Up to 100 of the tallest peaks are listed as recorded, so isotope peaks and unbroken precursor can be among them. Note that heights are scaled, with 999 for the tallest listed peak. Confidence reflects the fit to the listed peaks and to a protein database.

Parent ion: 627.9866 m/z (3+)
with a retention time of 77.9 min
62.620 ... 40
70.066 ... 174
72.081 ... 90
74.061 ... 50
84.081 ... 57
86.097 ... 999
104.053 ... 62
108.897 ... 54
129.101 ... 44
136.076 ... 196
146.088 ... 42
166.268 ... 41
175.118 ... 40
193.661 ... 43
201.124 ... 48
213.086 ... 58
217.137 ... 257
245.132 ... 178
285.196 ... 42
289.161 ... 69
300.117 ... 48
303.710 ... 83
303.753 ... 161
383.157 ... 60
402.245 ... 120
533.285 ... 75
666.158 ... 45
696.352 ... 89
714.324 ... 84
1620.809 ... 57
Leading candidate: MILPDSTSLLDYMLNR
Reliability: good
Calculated monoisotopic mass: 1880.9376 Da
Share of listed intensity explained: 72%
Bond coverage: 6 of 15
Measured neutral mass: 1880.938 Da
Order not shown by the fragments: M1-I2, L3-D11
Identified fragments: 70.066 (imm. P) | 74.061 (imm. T) | 86.097 (imm. L/I) | 104.053 (imm. M) | 136.076 (imm. Y) | 175.118 (y1) | 201.124 (internal SL) | 213.086 (internal PD) | 217.137 (a2) | 245.132 (b2) | 289.161 (y2) | 300.117 (internal PDS) | 402.245 (y3) | 533.285 (y4) | 696.352 (y5)

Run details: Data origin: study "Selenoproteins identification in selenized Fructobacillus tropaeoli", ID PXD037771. Organism(s): Fructobacillus tropaeoli. The sample: strain: CRL 2034; material: cell-free extract; medium: MRSf; time: 24 h growth; extract: size-exclusion chromatography selenium peak fraction, trypsin digest. Protein digestion was performed with trypsin. MS2 spectra: HCD, acquired on Q Exactive HF.